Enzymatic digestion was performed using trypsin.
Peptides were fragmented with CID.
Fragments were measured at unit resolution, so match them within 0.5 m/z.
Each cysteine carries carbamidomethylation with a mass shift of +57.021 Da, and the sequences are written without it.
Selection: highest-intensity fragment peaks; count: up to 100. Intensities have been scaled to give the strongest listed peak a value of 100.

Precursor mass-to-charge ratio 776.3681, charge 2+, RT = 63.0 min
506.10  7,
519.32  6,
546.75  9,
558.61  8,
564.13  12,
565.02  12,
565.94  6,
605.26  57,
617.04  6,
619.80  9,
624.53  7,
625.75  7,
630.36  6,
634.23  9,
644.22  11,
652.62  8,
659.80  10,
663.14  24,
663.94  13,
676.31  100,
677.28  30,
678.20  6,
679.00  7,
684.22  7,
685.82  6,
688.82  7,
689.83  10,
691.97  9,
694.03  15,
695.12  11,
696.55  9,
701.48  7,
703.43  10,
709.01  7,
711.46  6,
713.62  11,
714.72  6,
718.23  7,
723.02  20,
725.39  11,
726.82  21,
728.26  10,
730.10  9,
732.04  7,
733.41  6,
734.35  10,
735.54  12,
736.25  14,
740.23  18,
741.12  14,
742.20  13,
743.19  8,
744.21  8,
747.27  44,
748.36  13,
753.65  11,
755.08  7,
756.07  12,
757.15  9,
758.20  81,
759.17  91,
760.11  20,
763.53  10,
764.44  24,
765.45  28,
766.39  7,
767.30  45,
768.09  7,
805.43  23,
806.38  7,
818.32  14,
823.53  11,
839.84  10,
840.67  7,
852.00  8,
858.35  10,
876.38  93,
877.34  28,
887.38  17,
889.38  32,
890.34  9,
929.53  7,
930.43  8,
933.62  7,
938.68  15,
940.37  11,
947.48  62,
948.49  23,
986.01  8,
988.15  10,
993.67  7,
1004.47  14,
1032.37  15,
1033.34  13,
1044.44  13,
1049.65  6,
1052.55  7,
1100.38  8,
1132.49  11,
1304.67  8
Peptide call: FTAEDVAAAAGGATATGA (confidence 99%)
Elemental formula: C65H102N18O26; Explained intensity: 42%; Bonds covered: 9 of 17; Observed mass: 1550.722 Da; Order taken from the database: F1-D5, G12-A13, T14-A15, T16-A18
Annotation: b5 at 564.13, y8 at 605.26, b6 at 663.14, y9 at 676.31, y9 13C at 677.28, b7 at 734.35, y10 at 747.27, y10 13C at 748.36, parent-H2O 2+ at 767.30, b8 at 805.43, b8 13C at 806.38, y11 at 818.32, b9-H2O at 858.35, b9 at 876.38, b9 13C at 877.34, y12 at 889.38, y12 13C at 890.34, b10-H2O at 929.53, b10 at 947.48, b10 13C at 948.49, b11 at 1004.47, b13 at 1132.49, b15 at 1304.67